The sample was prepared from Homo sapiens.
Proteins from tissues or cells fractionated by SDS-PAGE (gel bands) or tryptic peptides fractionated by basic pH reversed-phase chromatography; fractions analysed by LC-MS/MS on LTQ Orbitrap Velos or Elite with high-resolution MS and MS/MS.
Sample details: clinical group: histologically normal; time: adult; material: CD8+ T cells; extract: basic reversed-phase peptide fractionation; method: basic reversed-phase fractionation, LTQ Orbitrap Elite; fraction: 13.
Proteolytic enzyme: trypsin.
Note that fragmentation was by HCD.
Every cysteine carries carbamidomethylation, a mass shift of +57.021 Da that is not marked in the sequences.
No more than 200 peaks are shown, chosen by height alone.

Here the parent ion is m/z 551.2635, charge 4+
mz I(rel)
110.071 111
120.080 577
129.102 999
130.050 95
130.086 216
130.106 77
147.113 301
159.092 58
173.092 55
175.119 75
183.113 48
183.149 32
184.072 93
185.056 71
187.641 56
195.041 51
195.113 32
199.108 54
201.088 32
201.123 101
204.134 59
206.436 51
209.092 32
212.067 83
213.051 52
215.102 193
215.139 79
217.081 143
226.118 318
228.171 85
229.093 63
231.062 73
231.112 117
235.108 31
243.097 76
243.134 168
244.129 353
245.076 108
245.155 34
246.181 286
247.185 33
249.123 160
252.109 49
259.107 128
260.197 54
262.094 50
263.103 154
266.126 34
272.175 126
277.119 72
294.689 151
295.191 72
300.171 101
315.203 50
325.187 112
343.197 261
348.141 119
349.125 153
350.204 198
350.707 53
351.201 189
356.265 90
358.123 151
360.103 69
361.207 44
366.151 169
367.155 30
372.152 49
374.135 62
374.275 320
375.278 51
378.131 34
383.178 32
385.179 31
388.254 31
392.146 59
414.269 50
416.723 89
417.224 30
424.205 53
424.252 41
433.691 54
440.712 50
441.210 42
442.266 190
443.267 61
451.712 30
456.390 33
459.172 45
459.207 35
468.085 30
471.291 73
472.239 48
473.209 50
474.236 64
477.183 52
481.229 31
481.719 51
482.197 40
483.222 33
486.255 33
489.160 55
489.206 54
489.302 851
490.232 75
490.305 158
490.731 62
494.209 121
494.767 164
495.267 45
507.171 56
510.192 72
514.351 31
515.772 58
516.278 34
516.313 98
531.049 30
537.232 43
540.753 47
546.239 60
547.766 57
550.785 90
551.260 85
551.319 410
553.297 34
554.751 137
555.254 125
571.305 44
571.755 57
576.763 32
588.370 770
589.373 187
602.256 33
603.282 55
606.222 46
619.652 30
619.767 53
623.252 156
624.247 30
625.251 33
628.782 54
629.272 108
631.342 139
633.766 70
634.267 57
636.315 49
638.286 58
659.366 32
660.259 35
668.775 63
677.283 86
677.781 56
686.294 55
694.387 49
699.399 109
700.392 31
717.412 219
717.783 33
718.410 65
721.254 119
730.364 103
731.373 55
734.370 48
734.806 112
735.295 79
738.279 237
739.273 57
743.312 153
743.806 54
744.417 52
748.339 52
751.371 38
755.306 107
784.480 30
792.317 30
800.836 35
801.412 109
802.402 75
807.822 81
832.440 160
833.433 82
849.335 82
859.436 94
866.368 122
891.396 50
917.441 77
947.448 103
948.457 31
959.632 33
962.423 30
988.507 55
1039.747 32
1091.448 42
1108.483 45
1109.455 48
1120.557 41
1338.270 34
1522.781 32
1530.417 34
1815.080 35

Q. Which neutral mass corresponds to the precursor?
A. By the relation M = (m/z − 1.00728) × 4, M is 2201.025 Da.

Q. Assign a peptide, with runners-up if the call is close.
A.
#1 NNHQEDKIEFDN[Deamidated]EVDKVK 99%

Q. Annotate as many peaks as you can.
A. 147.113 [y1]; 246.181 [y2]; 374.275 [y3]; 187.641 [y3(2+)]; 489.302 [y4]; 245.155 [y4(2+)]; 588.370 [y5]; 294.689 [y5(2+)]; 717.412 [y6]; 832.440 [y7]; 416.723 [y7(2+)]; 474.236 [y8(2+)]; 547.766 [y9(2+)]; 229.093 [b2]; 366.151 [b3]; 494.209 [b4]; 623.252 [b5]; 738.279 [b6]; 866.368 [b7]; 433.691 [b7(2+)]; 490.232 [b8(2+)]; 554.751 [b9(2+)]; 743.312 [b12(2+)]; 129.102 [y1-18]; 130.086 [y1-17]; 228.171 [y2-18]; 356.265 [y3-18]; 471.291 [y4-18]; 699.399 [y6-18]; 700.392 [y6-17]; 350.204 [y6-18(2+)]; 603.282 [y10-18(2+)]; 212.067 [b2-17]; 348.141 [b3-18]; 349.125 [b3-17]; 477.183 [b4-17]; 606.222 [b5-17]; 721.254 [b6-17]; 962.423 [b8-17]; 481.229 [b8-18(2+)]; 481.719 [b8-17(2+)]; 546.239 [b9-17(2+)]; 677.283 [b11-17(2+)]; 734.806 [b12-17(2+)]; 551.260 [precursor(4+)]; 215.102 [int(VD)]; 215.139 [int(IE-28)]; 217.081 [int(ED-28)]; 231.062 [int(DN[Deamidated])]; 235.108 [int(FD-28)]; 243.134 [int(IE)]; 244.129 [int(DK)]; 245.076 [int(ED)]; 249.123 [int(EF-28)]; 252.109 [int(NH)]; 259.107 [int(EF-18)]; 263.103 [int(FD)]; 266.126 [int(HQ)]; 277.119 [int(EF)]; 343.197 [int(VDK)]; 360.103 [int(DN[Deamidated]E)]; 374.135 [int(EFD-18)]; 378.131 [int(FDN[Deamidated])]; 392.146 [int(EFD)]; 442.266 [int(VDKV)]; 459.172 [int(DN[Deamidated]EV)]; 472.239 [int(EVDK)]; 486.255 [int(EDKI)]; 507.171 [int(EFDN[Deamidated])]; 510.192 [int(HQED)]; 110.071 [immonium H]; 120.080 [immonium F]; 130.106 [y1-18 M+1]; 247.185 [y2 M+1]; 295.191 [y5(2+) M+1]; 350.707 [y6-18(2+) M+1]; 367.155 [b3 M+1]; 375.278 [y3 M+1]; 417.224 [y7(2+) M+1]; 443.267 [int(VDKV) M+1]; 490.305 [y4 M+1]; 490.731 [b8(2+) M+1]; 555.254 [b9(2+) M+1]; 589.373 [y5 M+1]; 677.781 [b11-17(2+) M+1]; 718.410 [y6 M+1]

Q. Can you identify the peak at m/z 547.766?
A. m/z 547.766, ion y9(2+), the last 9 residues (FDNEVDKVK), charge 2+.

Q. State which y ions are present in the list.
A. y1, y2, y3, y4, y5, y6, y7, y8 and y9.